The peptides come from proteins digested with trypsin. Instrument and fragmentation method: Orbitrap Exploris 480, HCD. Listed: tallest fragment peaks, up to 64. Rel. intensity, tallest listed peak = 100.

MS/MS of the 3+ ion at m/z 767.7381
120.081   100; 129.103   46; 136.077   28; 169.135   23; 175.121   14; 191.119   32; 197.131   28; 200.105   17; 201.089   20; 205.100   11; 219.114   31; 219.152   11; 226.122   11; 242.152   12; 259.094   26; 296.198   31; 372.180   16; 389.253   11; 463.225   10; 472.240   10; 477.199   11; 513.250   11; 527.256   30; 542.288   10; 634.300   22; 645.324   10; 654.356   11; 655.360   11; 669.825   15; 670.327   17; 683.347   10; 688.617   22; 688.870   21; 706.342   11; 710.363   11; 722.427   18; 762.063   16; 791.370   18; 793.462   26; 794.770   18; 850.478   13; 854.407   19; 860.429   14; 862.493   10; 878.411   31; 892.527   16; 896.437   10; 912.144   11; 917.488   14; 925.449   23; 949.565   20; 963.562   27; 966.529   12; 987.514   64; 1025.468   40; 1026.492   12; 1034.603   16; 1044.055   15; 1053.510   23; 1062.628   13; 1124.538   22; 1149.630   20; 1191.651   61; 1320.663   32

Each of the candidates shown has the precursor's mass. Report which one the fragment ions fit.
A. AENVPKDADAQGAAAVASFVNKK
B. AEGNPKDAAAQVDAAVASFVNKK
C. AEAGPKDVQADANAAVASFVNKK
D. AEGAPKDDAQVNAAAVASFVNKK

Best fit: B

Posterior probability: 99%
Assignments: 389.253 [y3 +NKK] | 722.427 [y6 +SFV] | 793.462 [y7 +A] | 892.527 [y8 +V] | 963.562 [y9 +A] | 1034.603 [y10 +A] | 1149.630 [y11 +D] | 688.870 [y13^2 +QV] | 201.089 [b2 +AE] | 854.407 [b9] | 925.449 [b10 +A] | 463.225 [b10^2] | 1053.510 [b11 +Q] | 527.256 [b11^2] | 634.300 [b13^2 +VD] | 669.825 [b14^2 +A] | 129.103 [y1-18] | 762.063 [prec-17^3] | 242.152 [internal-AAV] | 120.081 [immonium F] | 670.327 [b14^2 13C]
Probably mixed in: FAEEIVPVVIPQKKGDPVVFSQDEFPR/4 at m/z 768.42, with 175.121 [y1] | 219.114 [b2] | 477.199 [b4] | 791.370 [y6] | 878.411 [y7] | 1124.538 [y9] | 1320.663 [y11]